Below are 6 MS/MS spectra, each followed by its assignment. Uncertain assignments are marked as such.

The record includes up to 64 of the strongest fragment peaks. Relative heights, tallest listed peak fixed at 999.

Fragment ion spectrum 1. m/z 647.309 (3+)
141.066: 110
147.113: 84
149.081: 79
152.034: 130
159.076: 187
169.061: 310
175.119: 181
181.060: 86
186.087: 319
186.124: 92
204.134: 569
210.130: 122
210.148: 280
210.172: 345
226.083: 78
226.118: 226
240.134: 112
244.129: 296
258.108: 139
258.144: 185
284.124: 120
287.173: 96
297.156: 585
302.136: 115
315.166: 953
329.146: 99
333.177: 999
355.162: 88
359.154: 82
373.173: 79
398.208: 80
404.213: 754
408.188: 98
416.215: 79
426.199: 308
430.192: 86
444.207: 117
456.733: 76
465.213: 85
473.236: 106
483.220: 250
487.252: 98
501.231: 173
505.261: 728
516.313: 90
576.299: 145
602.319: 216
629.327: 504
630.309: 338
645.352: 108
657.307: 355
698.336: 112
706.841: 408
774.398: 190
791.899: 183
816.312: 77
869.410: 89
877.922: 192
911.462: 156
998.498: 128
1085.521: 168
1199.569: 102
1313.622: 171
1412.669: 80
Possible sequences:
- GQGN[+0.9840]GIVNNSSHEEEVIR 99%
Annotated peaks: 706.841 is y12++, 657.307 is y11++, 186.087 is b2+, 169.061 is b2-NH3+, 877.922 is y16++, 774.398 is y6+, 791.899 is y14++, 175.119 is y1+, 1313.622 is y11+, 1085.521 is y9+, 911.462 is y7+, 998.498 is y8+, 698.336 is y12-NH3++, 645.352 is y5+, 1199.569 is y10+, 516.313 is y4+, 869.410 is y16-NH3++, 1412.669 is y12+, 226.083 is b3-NH3+

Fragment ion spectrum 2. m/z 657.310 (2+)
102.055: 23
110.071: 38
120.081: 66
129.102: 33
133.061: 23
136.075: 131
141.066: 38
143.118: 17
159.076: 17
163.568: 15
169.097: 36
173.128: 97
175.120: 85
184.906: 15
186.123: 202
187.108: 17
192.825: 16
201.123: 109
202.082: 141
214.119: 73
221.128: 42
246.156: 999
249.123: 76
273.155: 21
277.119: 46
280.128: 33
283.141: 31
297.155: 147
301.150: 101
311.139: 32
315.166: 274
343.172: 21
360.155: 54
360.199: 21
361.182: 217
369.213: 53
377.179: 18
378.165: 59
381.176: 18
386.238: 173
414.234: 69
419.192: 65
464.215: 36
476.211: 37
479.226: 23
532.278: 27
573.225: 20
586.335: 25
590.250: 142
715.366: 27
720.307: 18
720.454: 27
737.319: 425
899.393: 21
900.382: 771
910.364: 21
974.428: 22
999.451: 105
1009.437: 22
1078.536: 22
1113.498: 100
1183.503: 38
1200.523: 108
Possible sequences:
- ISNVYFNDN[+0.9840]AR 99%
Annotated peaks: 246.156 is y2+, 900.382 is y7+, 737.319 is y6+, 315.166 is b3+, 361.182 is y3+, 186.123 is int. NV-CO, 386.238 is a4+, 297.155 is b3-H2O+, 590.250 is y5+, 202.082 is int. SN, 136.075 is immonium Y, 201.123 is b2+, 1200.523 is y10+, 999.451 is y8+, 301.150 is int. SNV, 1113.498 is y9+, 173.128 is a2+, 175.120 is y1+, 214.119 is int. NV, 414.234 is b4+, 120.081 is immonium F, 360.155 is y6-H2O++, 1183.503 is y10-NH3+, 476.211 is y4+, 464.215 is int. SNVY, 311.139 is int. YF, 283.141 is int. YF-CO, 343.172 is y3-H2O+, 573.225 is y5-NH3+, 377.179 is int. NVY

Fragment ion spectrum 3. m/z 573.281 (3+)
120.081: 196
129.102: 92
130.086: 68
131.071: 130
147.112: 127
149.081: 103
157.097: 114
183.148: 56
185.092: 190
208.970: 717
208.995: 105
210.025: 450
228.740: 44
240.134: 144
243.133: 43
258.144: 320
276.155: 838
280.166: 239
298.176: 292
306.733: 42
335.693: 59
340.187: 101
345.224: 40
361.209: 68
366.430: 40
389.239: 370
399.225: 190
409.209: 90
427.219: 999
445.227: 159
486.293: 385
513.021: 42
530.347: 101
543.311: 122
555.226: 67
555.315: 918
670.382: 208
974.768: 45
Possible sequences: unknown

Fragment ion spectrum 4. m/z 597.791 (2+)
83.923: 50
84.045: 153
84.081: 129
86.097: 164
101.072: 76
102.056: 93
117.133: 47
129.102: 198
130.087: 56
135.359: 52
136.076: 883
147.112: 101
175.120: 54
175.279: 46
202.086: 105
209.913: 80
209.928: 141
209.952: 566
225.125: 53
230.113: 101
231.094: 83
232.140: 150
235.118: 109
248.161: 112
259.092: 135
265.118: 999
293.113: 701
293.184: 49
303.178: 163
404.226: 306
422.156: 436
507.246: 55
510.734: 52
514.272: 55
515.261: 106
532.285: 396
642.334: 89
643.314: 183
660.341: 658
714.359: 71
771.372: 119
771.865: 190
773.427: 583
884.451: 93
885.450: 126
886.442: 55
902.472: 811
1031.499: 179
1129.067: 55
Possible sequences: unknown

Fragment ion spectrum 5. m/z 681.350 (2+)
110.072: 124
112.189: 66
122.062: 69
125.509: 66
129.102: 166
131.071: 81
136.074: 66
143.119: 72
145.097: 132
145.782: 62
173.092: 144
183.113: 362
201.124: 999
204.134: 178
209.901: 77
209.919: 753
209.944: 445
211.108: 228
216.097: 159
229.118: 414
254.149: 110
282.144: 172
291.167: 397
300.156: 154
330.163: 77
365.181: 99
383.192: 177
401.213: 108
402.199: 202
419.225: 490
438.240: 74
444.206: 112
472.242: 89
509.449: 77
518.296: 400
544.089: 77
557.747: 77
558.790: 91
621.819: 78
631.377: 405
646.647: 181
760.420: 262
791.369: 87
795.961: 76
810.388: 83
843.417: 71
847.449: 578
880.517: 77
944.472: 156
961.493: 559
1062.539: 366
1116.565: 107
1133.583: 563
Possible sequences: unidentified

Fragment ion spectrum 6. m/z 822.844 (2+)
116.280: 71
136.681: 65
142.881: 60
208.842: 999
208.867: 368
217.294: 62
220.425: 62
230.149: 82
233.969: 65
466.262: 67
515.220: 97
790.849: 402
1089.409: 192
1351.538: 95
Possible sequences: not identified

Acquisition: The sample was prepared from Plasmodium berghei anka. On-bead reduction (DTE), alkylation (iodoacetamide) and overnight trypsin digestion in urea/ammonium bicarbonate, C18 desalting; nanoLC (Easy nLC 1000, 25 cm C18, 90 min) on Q Exactive HF, data-dependent HCD top 20. Spectra were acquired on Q Exactive HF.